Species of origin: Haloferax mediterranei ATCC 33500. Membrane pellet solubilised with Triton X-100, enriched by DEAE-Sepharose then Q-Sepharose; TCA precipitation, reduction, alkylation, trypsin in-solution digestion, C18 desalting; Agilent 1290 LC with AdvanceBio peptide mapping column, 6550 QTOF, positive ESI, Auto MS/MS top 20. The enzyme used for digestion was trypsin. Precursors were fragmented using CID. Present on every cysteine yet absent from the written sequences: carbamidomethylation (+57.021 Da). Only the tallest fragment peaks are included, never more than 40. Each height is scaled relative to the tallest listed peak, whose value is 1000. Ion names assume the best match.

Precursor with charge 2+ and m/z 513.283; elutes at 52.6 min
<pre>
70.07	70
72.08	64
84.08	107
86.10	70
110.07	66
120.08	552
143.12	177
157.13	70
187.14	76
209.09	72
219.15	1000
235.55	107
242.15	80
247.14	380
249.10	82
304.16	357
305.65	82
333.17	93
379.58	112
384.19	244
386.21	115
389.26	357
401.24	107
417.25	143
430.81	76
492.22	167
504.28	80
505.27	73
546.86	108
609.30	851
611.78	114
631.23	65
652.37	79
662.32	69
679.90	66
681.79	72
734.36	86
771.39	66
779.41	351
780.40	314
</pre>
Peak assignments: 70.07 = Imm-P, 72.08 = Imm-V, 86.10 = Imm-L/I, 110.07 = Imm-H, 120.08 = Imm-F, 219.15 = a2, 247.14 = b2, 304.16 = b3, 384.19 = y3, 389.26 = a4, 417.25 = b4, 492.22 = int(PQHE), 609.30 = y5, 779.41 = b7
Match: FVGIPQHEV
Confidence: 0.90
Other contenders: nothing close
Mods: none; Matched intensity: 65%; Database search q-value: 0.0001; Species: Haloferax mediterranei